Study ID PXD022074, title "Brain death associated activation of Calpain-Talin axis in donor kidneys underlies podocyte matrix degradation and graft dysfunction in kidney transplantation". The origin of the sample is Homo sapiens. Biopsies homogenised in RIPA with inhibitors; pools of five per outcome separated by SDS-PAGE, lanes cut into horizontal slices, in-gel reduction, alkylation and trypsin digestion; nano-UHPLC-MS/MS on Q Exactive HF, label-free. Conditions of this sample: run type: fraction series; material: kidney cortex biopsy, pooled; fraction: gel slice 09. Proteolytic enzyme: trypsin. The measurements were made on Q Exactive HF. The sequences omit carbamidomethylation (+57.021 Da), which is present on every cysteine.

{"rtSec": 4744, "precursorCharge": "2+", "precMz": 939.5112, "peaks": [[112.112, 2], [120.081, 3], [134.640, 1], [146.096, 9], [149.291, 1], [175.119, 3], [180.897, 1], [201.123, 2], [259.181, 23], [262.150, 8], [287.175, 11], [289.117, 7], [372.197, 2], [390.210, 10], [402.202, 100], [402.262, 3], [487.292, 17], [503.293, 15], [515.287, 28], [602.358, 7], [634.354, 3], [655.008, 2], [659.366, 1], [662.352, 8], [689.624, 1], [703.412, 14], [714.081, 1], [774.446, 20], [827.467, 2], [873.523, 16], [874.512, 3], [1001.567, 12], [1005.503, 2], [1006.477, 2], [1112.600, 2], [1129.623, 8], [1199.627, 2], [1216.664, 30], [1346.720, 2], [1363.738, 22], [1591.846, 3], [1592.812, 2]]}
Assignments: 112.112: a_1, 120.081: imm. F, 175.119: y_1, 201.123: internal-TV, 259.181: a_2, 262.150: y_2, 287.175: b_2, 372.197: y_3-H2O, 390.210: y_3, 402.202: b_3, 487.292: a_4, 503.293: y_4, 515.287: b_4, 602.358: y_5, 662.352: b_5, 703.412: y_6, 774.446: y_7, 873.523: y_8, 1001.567: y_9, 1005.503: b_8, 1112.600: y_10-NH3, 1129.623: y_10, 1199.627: y_11-NH3, 1216.664: y_11, 1346.720: y_12-NH3, 1363.738: y_12, 1591.846: y_14
Top hit: (+26.02)-LFDIFSQQVATVIQSR (fairly confident)
Monoisotopic mass: 1877.0047 Da
Share of listed intensity explained: 90%
Cleavages seen: 14 of 15
Protein match: Vacuolar protein sorting-associated protein 35 (VPS35, Q96QK1)
Location: 324-339
Taxon: Homo sapiens
Precursor neutral mass: 1877.008 Da